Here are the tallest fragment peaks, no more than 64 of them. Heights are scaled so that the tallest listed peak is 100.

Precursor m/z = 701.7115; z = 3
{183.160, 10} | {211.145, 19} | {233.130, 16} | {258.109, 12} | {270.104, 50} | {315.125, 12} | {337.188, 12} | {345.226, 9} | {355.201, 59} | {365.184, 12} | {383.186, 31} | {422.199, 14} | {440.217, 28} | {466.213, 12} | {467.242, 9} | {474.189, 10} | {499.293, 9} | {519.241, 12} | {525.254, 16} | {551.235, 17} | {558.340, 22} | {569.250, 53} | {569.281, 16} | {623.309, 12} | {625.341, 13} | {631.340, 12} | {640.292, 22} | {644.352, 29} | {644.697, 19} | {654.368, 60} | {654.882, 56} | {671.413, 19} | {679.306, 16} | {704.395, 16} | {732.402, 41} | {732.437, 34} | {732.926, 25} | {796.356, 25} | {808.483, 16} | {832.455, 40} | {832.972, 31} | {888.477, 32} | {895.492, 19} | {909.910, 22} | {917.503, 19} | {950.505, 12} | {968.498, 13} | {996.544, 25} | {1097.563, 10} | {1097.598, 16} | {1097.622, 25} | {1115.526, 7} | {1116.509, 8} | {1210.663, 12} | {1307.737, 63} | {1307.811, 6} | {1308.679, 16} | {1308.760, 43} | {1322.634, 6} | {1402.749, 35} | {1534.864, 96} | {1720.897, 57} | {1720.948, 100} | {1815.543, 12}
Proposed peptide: DGPLGEAGVPITTSHIVNIGR
ID confidence: 99%
Could also be: n/a
Modifications: none; Chemical formula: C91H151N27O30; Mass error: +0.3 ppm; Explained intensity: 53%; Backbone bonds with an ion: 14 of 20; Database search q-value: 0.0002; Residues whose order the peaks leave open: D1-P3, G8-V9, V17-N18, I19-R21
Annotation:
{183.160, 10} (n/a) | {211.145, 19} (int(PL)) | {233.130, 16} (n/a) | {258.109, 12} (int(GEA)) | {270.104, 50} (b3) | {315.125, 12} (int(GEAG)) | {337.188, 12} (n/a) | {345.226, 9} (y3) | {355.201, 59} (n/a) | {365.184, 12} (b4-H2O) | {383.186, 31} (b4) | {422.199, 14} (b5-H2O) | {440.217, 28} (b5) | {466.213, 12} (n/a) | {467.242, 9} (n/a) | {474.189, 10} (n/a) | {499.293, 9} (n/a) | {519.241, 12} (n/a) | {525.254, 16} (n/a) | {551.235, 17} (b6-H2O) | {558.340, 22} (y5) | {569.250, 53} (b6) | {569.281, 16} (n/a) | {623.309, 12} (n/a) | {625.341, 13} (n/a) | {631.340, 12} (n/a) | {640.292, 22} (b7) | {644.352, 29} (n/a) | {644.697, 19} (n/a) | {654.368, 60} (y12++) | {654.882, 56} (n/a) | {671.413, 19} (y6) | {679.306, 16} (b8-H2O) | {704.395, 16} (n/a) | {732.402, 41} (y14++) | {732.437, 34} (n/a) | {732.926, 25} (n/a) | {796.356, 25} (n/a) | {808.483, 16} (y7) | {832.455, 40} (y16++) | {832.972, 31} (n/a) | {888.477, 32} (n/a) | {895.492, 19} (y8) | {909.910, 22} (n/a) | {917.503, 19} (y18++) | {950.505, 12} (n/a) | {968.498, 13} (n/a) | {996.544, 25} (y9) | {1097.563, 10} (n/a) | {1097.598, 16} (y10) | {1097.622, 25} (n/a) | {1115.526, 7} (n/a) | {1116.509, 8} (n/a) | {1210.663, 12} (y11) | {1307.737, 63} (y12) | {1307.811, 6} (n/a) | {1308.679, 16} (n/a) | {1308.760, 43} (n/a) | {1322.634, 6} (n/a) | {1402.749, 35} (n/a) | {1534.864, 96} (y15) | {1720.897, 57} (n/a) | {1720.948, 100} (y17) | {1815.543, 12} (n/a)

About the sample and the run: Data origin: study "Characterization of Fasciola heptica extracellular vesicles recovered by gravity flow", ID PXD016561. The sample originates from Fasciola hepatica. The study characterises the protein cargo of extracellular vesicles released in vitro by adult Fasciola hepatica and isolated by a gravity flow dialysis method, comparing it with vesicles from differential centrifugation, and tests their immunomodulatory effects on murine dendritic cells. The deposited data are a shotgun proteomics identification of the gravity-flow vesicles. Recorded for this sample: material: extracellular vesicles from excretory-secretory products; time: adult stage, 5 h culture; extract: gravity flow dialysis isolation. The sample was digested using trypsin.